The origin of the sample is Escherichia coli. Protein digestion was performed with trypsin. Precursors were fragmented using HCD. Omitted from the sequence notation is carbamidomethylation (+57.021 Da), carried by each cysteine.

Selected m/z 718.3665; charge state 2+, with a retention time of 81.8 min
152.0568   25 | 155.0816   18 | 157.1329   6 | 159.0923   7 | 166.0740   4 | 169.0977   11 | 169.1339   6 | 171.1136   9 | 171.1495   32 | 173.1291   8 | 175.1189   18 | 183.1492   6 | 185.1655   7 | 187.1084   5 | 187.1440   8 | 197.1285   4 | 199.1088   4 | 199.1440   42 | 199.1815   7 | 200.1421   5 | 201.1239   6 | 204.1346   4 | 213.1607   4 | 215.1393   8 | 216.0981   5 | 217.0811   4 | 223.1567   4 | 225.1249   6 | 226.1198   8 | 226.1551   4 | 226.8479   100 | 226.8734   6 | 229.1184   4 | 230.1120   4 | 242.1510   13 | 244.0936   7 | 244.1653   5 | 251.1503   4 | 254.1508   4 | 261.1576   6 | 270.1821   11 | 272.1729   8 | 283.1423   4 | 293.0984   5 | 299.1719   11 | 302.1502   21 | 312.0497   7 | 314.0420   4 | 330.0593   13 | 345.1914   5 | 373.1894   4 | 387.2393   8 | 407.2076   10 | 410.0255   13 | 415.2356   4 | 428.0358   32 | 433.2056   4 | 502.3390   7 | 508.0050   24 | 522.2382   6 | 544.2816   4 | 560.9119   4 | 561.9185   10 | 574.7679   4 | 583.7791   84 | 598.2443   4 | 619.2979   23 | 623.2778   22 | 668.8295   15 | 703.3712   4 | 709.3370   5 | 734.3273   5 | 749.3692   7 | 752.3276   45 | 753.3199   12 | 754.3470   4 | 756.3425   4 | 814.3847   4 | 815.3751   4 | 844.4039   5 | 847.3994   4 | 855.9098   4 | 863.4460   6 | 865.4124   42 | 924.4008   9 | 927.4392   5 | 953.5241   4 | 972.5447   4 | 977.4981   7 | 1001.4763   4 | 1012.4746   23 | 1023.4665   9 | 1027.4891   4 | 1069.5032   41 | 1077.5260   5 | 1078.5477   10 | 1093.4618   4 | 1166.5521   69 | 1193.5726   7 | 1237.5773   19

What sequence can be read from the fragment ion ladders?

The precursor sits at m/z 718.3665 with charge 2+, so the neutral mass is 1434.718 Da.

y ions: C-terminus first, starting mass water plus a proton (19.018):
y1 175.1189: +156.1011 = R
y3 407.2076: +232.0887 = tentatively M + T, order unknown
y4 522.2382: +115.0306 = D
y5 623.2778: +101.0396 = T
y6 752.3276: +129.0498 = E
y7 865.4124: +113.0848 = L/I
y8 1012.4746: +147.0622 = F
y9 1069.5032: +57.0286 = G
y10 1166.5521: +97.0489 = P
y11 1237.5773: +71.0252 = A
Remainder from the last y ion to MH+: 198.15 = possibly V + V

We read the b series from the N-terminus, starting from a proton (1.007):
b2 199.1440: +198.1367 = possibly V + V
b3 270.1821: +71.0381 = A

Sequence with mass gaps: [gap 198.1367]APGFLETD[gap 232.0887]R. Any L could be I.

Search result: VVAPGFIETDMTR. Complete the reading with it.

Gap 198.1367 -> VV (198.137)
Gap 232.0887 -> MT (232.088)
Its calculated mass is 1434.718 Da, and the precursor gives 1434.718.

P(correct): 0.99
What each peak is: PG internal (155.0816), AP internal (169.0977), VA internal (171.1136), a2 (171.1495), y1 (175.1189), b2 (199.1440), TD internal (217.0811), APG internal (226.1198), FI internal (261.1576), b3 (270.1821), PGF internal (302.1502), APGF internal (373.1894), y3 (407.2076), PGFI internal (415.2356), y7^2+ (433.2056), y4 (522.2382), y10-18^2+ (574.7679), y10^2+ (583.7791), y11^2+ (619.2979), y5 (623.2778), y12^2+ (668.8295), y6-18 (734.3273), y6 (752.3276), y7-18 (847.3994), y7 (865.4124), y8 (1012.4746), y9 (1069.5032), y10 (1166.5521), y11 (1237.5773)